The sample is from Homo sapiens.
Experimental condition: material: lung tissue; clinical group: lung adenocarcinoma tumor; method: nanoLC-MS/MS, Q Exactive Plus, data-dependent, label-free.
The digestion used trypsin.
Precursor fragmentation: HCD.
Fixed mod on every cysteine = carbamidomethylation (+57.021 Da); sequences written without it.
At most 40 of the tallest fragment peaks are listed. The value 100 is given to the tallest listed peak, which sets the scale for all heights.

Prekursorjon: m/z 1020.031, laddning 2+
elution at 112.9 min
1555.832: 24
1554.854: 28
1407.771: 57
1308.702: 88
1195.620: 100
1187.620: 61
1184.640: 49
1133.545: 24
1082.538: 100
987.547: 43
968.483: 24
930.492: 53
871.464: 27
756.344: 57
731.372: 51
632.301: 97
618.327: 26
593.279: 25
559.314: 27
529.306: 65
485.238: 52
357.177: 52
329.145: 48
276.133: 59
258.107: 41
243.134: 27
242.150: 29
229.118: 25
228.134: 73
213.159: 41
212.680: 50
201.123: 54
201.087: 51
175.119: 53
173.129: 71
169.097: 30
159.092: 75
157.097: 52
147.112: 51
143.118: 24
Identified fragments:
| m/z | ion |
|---|---|
| 147.112 | y(1) |
| 593.279 | y(5) |
| 756.344 | y(6) |
| 968.483 | y(8) |
| 1082.538 | y(9) |
| 1195.620 | y(10) |
| 1308.702 | y(11) |
| 1407.771 | y(12) |
| 1554.854 | y(13) |
| 157.097 | b(1) |
| 228.134 | b(2) |
| 357.177 | b(3) |
| 485.238 | b(4) |
| 632.301 | b(5) |
| 731.372 | b(6) |
| 201.087 | int. AE |
| 213.159 | int. VL |
| 258.107 | int. EQ |
| 276.133 | int. QF |
| 329.145 | int. AEQ |
Top candidate: [Carbamyl]-LAEQFVLLNLVYETTDK 0.90
Modifications: carbamylation on the N-terminus
Molecular formula: C93H147N21O30
Intensity explained: 58%
Backbone bonds with an ion: 12 of 16
From protein: Anterior gradient protein 2 homolog (AGR2, O95994)
Location: 100-116
Species: Homo sapiens